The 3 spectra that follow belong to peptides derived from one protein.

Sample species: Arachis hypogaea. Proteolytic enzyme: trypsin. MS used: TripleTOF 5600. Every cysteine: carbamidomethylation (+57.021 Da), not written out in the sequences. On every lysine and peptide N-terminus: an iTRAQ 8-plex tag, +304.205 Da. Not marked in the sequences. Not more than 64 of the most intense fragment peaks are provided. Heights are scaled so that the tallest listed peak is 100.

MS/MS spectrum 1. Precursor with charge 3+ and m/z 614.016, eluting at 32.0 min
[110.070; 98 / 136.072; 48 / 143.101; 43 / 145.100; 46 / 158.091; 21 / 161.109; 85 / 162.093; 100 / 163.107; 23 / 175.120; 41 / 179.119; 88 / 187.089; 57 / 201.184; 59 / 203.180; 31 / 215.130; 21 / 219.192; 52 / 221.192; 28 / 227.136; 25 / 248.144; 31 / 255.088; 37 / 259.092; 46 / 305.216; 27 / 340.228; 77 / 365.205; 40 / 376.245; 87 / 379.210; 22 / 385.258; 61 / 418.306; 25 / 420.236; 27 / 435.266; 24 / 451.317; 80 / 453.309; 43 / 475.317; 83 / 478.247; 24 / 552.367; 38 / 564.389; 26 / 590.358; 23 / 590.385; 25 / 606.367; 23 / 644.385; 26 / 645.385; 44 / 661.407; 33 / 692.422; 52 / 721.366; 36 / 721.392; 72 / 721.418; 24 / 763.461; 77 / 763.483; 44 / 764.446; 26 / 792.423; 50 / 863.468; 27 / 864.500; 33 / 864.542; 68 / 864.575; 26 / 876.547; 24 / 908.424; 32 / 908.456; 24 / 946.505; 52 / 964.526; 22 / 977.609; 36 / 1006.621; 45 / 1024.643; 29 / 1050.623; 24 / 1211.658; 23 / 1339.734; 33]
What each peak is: 110.070 imm. H | 158.091 y1-NH3 | 175.120 y1 | 305.216 whole tag | 376.245 b1 | 379.210 int AGLH | 385.258 y3 | 475.317 b2 | 606.367 b3 | 692.422 y6 | 721.392 b4 | 763.461 y7 | 792.423 b5 | 863.468 b6 | 876.547 y8 | 946.505 b7-H2O | 964.526 b7
Top hit: AVMDAATIAGLHPLR (0.99)

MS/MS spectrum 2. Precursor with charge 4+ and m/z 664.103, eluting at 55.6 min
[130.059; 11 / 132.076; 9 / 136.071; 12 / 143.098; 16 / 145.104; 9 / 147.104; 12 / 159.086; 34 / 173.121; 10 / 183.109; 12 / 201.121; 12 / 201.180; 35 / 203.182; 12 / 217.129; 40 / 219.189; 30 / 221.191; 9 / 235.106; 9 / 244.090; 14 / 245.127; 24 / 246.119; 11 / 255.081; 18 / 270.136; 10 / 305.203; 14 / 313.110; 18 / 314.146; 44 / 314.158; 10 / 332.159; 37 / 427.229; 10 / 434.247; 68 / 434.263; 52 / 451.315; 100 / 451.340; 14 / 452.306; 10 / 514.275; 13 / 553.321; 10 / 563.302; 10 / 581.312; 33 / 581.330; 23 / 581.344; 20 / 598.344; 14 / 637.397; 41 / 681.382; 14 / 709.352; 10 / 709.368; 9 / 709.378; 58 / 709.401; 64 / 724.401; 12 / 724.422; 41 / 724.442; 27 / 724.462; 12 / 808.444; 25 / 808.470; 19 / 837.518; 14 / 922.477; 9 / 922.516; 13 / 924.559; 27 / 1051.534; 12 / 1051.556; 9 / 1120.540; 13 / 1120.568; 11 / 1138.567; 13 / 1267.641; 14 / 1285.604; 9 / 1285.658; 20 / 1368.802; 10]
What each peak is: 332.159 int SFP | 434.247 b1 | 451.315 y1 | 553.321 a2 | 563.302 b2-H2O | 581.330 b2 | 637.397 y2 | 681.382 a3 | 709.378 b3 | 724.422 y3 | 808.444 b4 | 837.518 y4 | 922.477 b5 | 924.559 y5 | 1051.534 b6 | 1120.568 b7-H2O | 1138.567 b7 | 1267.641 b8-H2O | 1285.658 b8 | 1368.802 y9
Top hit: EFQVNESFPFSISLSWK (0.99)

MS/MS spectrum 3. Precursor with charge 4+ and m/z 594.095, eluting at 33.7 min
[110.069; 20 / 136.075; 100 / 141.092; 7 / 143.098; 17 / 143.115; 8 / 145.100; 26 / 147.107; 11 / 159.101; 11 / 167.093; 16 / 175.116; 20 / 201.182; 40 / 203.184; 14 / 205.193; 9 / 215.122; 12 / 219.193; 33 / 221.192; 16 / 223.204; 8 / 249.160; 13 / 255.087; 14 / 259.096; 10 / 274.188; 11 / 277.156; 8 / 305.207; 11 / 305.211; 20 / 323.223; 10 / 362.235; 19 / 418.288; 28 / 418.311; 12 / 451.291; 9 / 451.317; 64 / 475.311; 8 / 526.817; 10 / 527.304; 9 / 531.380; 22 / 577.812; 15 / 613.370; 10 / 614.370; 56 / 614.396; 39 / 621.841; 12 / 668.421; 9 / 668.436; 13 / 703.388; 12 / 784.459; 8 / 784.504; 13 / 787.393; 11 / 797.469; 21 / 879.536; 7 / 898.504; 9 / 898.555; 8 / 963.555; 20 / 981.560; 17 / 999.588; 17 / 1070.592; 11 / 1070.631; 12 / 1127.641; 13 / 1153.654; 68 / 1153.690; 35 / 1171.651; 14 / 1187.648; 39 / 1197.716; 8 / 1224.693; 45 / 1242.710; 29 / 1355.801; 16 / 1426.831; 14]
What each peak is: 110.069 imm. H | 136.075 imm. Y | 249.160 int IY-CO | 277.156 int IY | 305.211 whole tag | 451.317 y1 | 531.380 b2 | 614.370 y2 | 668.436 b3 | 797.469 b4 | 981.560 b6-H2O | 999.588 b6 | 1070.631 b7 | 1153.654 b8-H2O | 1171.651 b8 | 1224.693 b9-H2O | 1242.710 b9 | 1355.801 b10 | 1426.831 b11
Top hit: LLHETTATALAYGIYK (0.99)

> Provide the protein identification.
Uncharacterized protein (Ahy_A07g037359, A0A445CIH8).